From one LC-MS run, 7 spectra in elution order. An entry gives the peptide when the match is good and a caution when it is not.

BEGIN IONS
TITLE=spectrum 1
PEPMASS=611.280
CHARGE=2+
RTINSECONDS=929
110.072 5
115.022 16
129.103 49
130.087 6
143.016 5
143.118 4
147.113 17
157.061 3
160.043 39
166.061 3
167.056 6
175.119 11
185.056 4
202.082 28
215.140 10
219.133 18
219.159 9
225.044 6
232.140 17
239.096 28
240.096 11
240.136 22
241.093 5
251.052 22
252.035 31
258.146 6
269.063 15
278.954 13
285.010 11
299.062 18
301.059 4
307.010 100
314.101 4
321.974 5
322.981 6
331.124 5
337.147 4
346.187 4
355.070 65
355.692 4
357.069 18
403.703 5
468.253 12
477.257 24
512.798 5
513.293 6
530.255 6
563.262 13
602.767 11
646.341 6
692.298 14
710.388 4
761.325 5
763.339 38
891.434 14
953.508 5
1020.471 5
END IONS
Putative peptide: SNEKAEEW[+15.9949]GR [0.75]
Fragment matches:
m/z 175.119: y1
m/z 185.056: b2-17
m/z 202.082: b2
m/z 232.140: y2
m/z 314.101: b3-17
m/z 331.124: b3
m/z 530.255: b5
m/z 563.262: y4
m/z 602.767: p-17^2+
m/z 692.298: y5
m/z 763.339: y6
m/z 891.434: y7
m/z 1020.471: y8

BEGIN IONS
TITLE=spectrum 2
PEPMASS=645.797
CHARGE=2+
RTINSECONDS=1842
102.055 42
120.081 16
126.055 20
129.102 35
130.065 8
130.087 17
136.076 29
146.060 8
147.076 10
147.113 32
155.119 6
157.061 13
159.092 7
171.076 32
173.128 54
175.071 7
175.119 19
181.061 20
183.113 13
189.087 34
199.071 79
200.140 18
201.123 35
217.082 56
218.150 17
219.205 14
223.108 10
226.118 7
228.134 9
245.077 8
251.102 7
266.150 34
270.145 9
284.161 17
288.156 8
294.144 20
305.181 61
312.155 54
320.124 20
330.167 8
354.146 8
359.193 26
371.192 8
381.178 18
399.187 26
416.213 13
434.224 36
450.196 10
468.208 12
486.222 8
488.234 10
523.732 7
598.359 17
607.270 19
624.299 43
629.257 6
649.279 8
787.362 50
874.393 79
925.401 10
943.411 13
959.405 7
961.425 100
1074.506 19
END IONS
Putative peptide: ESLSSYW[+3.9949]ESAK [0.90]
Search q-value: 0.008 | Protein match: Apolipoprotein C-II (APOC2, P02655)
Fragment matches:
m/z 102.055: a1
m/z 129.102: y1-18
m/z 130.087: y1-17
m/z 136.076: Y immonium
m/z 147.076: internal-SS-28
m/z 147.113: y1
m/z 157.061: internal-SS-18
m/z 159.092: W immonium
m/z 175.071: internal-SS
m/z 189.087: a2
m/z 199.071: b2-18
m/z 200.140: y2-18
m/z 201.123: y2-17
m/z 217.082: b2
m/z 218.150: y2
m/z 223.108: internal-SY-28
m/z 251.102: internal-SY
m/z 288.156: y3-17
m/z 305.181: y3
m/z 312.155: b3-18
m/z 320.124: internal-W[+3.9949]E
m/z 330.167: b3
m/z 354.146: internal-YW[+3.9949]
m/z 399.187: b4-18
m/z 416.213: y4-18
m/z 434.224: y4
m/z 486.222: b5-18
m/z 607.270: y5-17
m/z 624.299: y5
m/z 649.279: b6-18
m/z 787.362: y6
m/z 874.393: y7
m/z 943.411: y8-18
m/z 961.425: y8
m/z 1074.506: y9

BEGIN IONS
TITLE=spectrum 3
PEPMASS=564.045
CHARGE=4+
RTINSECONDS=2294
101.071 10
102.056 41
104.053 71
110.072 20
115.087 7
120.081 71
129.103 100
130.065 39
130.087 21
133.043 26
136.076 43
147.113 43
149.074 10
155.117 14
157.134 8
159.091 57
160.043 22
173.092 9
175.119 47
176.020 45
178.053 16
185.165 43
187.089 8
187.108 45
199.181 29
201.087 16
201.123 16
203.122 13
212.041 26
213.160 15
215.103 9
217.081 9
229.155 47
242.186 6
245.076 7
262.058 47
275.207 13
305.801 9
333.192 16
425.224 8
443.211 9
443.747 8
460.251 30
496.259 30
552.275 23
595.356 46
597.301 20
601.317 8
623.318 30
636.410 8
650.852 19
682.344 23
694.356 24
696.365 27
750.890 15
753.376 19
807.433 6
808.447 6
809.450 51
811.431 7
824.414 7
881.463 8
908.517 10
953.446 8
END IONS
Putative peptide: RGPGGAWAAEVISN[+0.9840]ARENIQR [0.55]; RGPGGAWAAEVISNAREN[+0.9840]IQR [0.20]; RGPGGAWAAEVISNARENIQ[+0.9840]R [0.10]
Localization is not certain.
Protein match: Serum amyloid A-2 protein (SAA2, P0DJI9)
Fragment matches under the best match:
m/z 101.071: Q immonium
m/z 102.056: E immonium
m/z 159.091: W immonium
m/z 175.119: y1
m/z 425.224: b5
m/z 443.747: y7^2+
m/z 496.259: b6
m/z 601.317: y10^2+
m/z 650.852: y11^2+
m/z 682.344: b7
m/z 750.890: y13^2+
m/z 753.376: b8
m/z 824.414: b9
m/z 953.446: b10

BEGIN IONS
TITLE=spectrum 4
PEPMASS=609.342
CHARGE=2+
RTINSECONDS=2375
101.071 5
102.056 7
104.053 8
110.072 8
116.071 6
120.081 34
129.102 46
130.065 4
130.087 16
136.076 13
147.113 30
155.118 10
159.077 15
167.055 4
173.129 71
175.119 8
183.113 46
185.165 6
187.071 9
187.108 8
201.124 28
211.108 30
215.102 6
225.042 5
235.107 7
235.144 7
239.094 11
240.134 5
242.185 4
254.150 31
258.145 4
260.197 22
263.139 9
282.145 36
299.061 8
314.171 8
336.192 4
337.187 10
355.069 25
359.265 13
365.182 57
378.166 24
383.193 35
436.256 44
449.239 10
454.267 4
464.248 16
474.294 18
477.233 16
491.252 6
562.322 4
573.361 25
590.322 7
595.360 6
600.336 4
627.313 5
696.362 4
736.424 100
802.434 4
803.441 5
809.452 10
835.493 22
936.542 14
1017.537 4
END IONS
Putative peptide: D[-18.0106]LATVYVDVLK [0.90]
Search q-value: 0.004 | Protein match: Apolipoprotein A-I (APOA1, P02647)
Fragment matches:
m/z 129.102: y1-18
m/z 130.087: y1-17
m/z 136.076: Y immonium
m/z 147.113: y1
m/z 173.129: internal-TV-28
m/z 183.113: a2
m/z 187.108: internal-VD-28
m/z 201.124: internal-TV
m/z 211.108: b2
m/z 215.102: internal-VD
m/z 235.144: internal-VY-28
m/z 242.185: y2-18
m/z 254.150: a3
m/z 260.197: y2
m/z 263.139: internal-VY
m/z 282.145: b3
m/z 314.171: internal-VDV
m/z 359.265: y3
m/z 365.182: b4-18
m/z 378.166: internal-YVD
m/z 383.193: b4
m/z 464.248: b5-18
m/z 474.294: y4
m/z 477.233: internal-VYVD
m/z 573.361: y5
m/z 600.336: p-18^2+
m/z 627.313: b6-18
m/z 736.424: y6
m/z 835.493: y7
m/z 936.542: y8

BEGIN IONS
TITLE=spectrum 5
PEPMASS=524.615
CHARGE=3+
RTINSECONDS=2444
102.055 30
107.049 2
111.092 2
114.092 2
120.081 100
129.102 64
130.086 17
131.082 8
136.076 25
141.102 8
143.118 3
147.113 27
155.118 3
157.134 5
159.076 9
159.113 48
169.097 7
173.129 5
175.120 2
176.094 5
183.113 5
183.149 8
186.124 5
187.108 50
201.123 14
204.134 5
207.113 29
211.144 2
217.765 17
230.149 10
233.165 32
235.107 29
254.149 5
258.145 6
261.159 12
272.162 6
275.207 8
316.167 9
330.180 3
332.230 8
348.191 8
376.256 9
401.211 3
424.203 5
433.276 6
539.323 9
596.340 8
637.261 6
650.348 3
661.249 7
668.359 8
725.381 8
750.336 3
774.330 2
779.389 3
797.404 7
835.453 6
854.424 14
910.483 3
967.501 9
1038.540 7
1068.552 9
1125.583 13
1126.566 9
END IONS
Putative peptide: VSFLSALE[+57.0215]EYTKK [0.40]; VSFLSALEEYTK[+57.0215]K [0.20]; VSFLSALEE[+57.0215]YTKK [0.05]
Localization is not certain.
Fragment matches under the best match:
m/z 102.055: E immonium
m/z 120.081: F immonium
m/z 129.102: y1-18
m/z 130.086: y1-17
m/z 131.082: internal-SA-28
m/z 136.076: Y immonium
m/z 147.113: y1
m/z 159.076: internal-SA
m/z 159.113: a2
m/z 169.097: b2-18
m/z 173.129: internal-LS-28
m/z 183.113: internal-LS-18
m/z 187.108: b2
m/z 201.123: internal-LS
m/z 207.113: internal-SF-28
m/z 230.149: internal-TK
m/z 235.107: internal-SF
m/z 254.149: internal-LSA-18
m/z 261.159: y4-18^2+
m/z 272.162: internal-LSA
m/z 275.207: y2
m/z 316.167: b3-18
m/z 330.180: internal-SFL-18
m/z 348.191: internal-SFL
m/z 376.256: y3
m/z 539.323: y4
m/z 650.348: y5-18
m/z 668.359: y5
m/z 854.424: y6
m/z 967.501: y7
m/z 1038.540: y8
m/z 1125.583: y9

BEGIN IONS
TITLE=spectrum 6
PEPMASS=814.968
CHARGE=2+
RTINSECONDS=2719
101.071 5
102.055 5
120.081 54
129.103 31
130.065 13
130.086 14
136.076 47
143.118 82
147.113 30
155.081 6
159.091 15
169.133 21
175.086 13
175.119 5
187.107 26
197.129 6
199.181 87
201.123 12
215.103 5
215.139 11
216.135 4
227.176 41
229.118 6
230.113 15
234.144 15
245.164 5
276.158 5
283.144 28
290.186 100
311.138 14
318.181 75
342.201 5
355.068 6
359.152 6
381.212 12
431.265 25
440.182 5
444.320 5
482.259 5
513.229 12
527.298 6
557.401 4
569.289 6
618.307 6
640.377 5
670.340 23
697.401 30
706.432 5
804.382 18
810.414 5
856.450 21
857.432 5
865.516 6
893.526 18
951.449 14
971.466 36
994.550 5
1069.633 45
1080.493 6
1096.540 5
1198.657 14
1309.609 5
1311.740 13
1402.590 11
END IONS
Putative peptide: [+57.0215]-LFLEPTQADIALLK [0.35]
Fragment matches:
m/z 101.071: Q immonium
m/z 102.055: E immonium
m/z 120.081: F immonium
m/z 129.103: y1-18
m/z 130.086: y1-17
m/z 143.118: a1
m/z 147.113: y1
m/z 290.186: a2
m/z 318.181: b2
m/z 431.265: b3
m/z 444.320: y4
m/z 513.229: internal-PTQAD
m/z 557.401: y5
m/z 1069.633: y10
m/z 1198.657: y11
m/z 1311.740: y12

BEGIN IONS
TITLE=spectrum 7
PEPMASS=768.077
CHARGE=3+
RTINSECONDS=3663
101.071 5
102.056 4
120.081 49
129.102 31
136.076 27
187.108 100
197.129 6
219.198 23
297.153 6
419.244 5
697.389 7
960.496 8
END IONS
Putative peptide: no peptide assigned

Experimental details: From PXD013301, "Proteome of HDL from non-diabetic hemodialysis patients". The biological source of the sample is Homo sapiens. The study characterises the protein composition of HDL particles isolated from plasma of non-diabetic hemodialysis patients and compares it with HDL from healthy potential kidney donors. Label-free quantification identifies HDL proteins that are more or less abundant in hemodialysis patients. Conditions of this sample: material: HDL from plasma; clinical group: healthy control (potential kidney donor). Cleaved with trypsin. Spectra were acquired on Q Exactive.